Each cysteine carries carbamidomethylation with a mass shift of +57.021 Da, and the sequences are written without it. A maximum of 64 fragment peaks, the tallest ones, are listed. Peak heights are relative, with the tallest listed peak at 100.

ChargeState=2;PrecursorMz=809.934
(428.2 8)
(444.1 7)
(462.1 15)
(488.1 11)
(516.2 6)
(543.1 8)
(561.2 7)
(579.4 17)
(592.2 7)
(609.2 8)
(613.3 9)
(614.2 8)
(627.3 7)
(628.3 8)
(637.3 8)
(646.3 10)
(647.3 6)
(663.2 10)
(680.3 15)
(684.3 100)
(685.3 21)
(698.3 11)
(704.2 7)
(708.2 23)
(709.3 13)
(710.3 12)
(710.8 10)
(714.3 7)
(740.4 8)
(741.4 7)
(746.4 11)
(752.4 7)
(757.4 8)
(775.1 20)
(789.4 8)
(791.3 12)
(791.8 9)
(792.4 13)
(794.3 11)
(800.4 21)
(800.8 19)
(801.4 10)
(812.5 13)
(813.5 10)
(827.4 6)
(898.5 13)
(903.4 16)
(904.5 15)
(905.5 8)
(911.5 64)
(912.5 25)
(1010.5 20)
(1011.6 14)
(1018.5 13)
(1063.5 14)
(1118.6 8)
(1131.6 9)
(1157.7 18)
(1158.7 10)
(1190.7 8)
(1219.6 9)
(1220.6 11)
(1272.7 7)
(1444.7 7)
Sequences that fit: {"AGAFDFVVKPVSPER": "99%"}
Elemental formula: C75H115N19O21
Monoisotopic mass: 1617.8515 Da
Residues the ladder does not order: A1-F4, P10-V11, S12-E14
Annotated peaks: y6+ at 684.3 | y8+ at 911.5 | y8+ isotope at 912.5 | b7+ at 708.2 | y6+ isotope at 685.3 | y9+ at 1010.5 | precursor-H2O++ at 800.8 | y10+ at 1157.7 | y10++ at 579.4 | b5+ at 462.1 | y9+ isotope at 1011.6 | b7+ isotope at 709.3 | y7+ at 812.5 | y4+ at 488.1 | y7-H2O+ at 794.3 | y10+ isotope at 1158.7 | b11+ at 1131.6 | b6+ at 609.2 | b8-H2O+ at 789.4 | b14+ at 1444.7 | y11+ at 1272.7 | b5-H2O+ at 444.1 | b6-NH3+ at 592.2

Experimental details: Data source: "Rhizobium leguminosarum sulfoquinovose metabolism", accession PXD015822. The sample comes from Rhizobium cf. leguminosarum. Conditions of this sample: material: whole cell lysate; treatment: sulfoquinovose. The digest was prepared with trypsin. Instrument: LTQ Orbitrap Elite, CID. The fragment scans are low resolution (about ±0.5 m/z).